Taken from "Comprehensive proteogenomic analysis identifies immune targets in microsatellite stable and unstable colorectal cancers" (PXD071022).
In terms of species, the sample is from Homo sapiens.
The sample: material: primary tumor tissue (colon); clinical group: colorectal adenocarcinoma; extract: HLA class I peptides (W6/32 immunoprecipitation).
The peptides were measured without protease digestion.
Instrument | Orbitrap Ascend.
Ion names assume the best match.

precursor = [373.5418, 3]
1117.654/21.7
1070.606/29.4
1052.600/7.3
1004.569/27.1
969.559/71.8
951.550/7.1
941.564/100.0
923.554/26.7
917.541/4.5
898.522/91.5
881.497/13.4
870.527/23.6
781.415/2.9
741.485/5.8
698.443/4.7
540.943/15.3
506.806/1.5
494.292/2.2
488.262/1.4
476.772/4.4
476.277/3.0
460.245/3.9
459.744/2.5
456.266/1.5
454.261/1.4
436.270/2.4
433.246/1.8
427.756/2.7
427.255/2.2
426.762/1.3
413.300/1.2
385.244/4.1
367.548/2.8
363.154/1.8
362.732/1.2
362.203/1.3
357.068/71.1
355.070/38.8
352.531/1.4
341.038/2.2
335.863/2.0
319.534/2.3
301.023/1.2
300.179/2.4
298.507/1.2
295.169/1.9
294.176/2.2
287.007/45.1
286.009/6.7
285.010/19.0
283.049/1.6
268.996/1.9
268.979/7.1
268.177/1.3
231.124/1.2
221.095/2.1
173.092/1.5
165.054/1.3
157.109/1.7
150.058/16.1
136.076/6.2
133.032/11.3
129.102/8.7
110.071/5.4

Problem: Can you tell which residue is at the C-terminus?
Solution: Methionine, i.e. M.

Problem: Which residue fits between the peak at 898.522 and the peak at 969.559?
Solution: For a gap of 71.037, the match is alanine (A), with residue mass 71.037.

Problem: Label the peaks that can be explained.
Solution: 150.058 y1 +M, 221.095 y2 +A, 413.300 b3 +RKK, 698.443 b5 +RE, 385.244 b6 2+ +A, 898.522 b7 +E, 969.559 b8 +A, 268.177 b2-NH3, 881.497 b7-NH3, 951.550 b8-H2O, 476.277 b8-H2O 2+, 476.772 b8-NH3 2+, 870.527 a7, 941.564 a8

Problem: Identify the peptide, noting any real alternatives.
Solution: RKKREAEAM
Estimated confidence: 0.99
Other contenders: none

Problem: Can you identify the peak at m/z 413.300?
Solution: Peak at m/z 413.300, assigned b3: the first 3 residues (RKK), charge 1+.

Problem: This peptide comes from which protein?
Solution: Oxysterol-binding protein 1 (OSBP, P22059), residues 747 to 755.